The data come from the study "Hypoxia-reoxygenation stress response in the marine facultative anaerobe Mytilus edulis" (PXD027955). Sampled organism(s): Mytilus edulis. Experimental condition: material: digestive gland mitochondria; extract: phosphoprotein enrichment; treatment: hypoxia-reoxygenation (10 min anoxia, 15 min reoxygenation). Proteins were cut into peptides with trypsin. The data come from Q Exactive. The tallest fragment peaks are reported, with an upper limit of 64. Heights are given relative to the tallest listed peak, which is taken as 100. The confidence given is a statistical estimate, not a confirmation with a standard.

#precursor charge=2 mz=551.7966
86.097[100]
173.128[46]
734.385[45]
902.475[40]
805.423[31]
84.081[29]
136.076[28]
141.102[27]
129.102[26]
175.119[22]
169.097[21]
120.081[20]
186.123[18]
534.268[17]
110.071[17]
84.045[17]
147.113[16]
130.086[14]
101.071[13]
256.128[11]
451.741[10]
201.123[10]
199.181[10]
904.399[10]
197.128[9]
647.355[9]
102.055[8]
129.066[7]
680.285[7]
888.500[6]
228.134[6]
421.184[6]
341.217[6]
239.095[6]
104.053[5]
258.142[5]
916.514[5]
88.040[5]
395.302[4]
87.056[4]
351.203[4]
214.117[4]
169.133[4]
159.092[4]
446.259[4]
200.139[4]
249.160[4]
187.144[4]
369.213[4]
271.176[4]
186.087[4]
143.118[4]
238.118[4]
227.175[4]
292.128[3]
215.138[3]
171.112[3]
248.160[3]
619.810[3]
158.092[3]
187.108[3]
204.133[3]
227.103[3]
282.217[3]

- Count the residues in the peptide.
  Peptide length = 10 residues.

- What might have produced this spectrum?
  TVPASILMDR
Reliability: 90%

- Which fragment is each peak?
  175.12 y1; 421.18 y3; 534.27 y4; 647.36 y5; 734.39 y6; 805.42 y7; 902.48 y8; 451.74 y8^2+; 201.12 b2; 369.21 b4; 158.09 y1-NH3; 351.20 b4-H2O; 173.13 a2; 341.22 a4; 141.10 int. PA-CO; 169.10 int. PA; 169.13 int. VP-CO; 197.13 int. VP; 199.18 int. IL-CO; 227.18 int. IL; 238.12 int. PAS-H2O; 256.13 int. PAS; 86.10 imm. L/I; 88.04 imm. D; 104.05 imm. M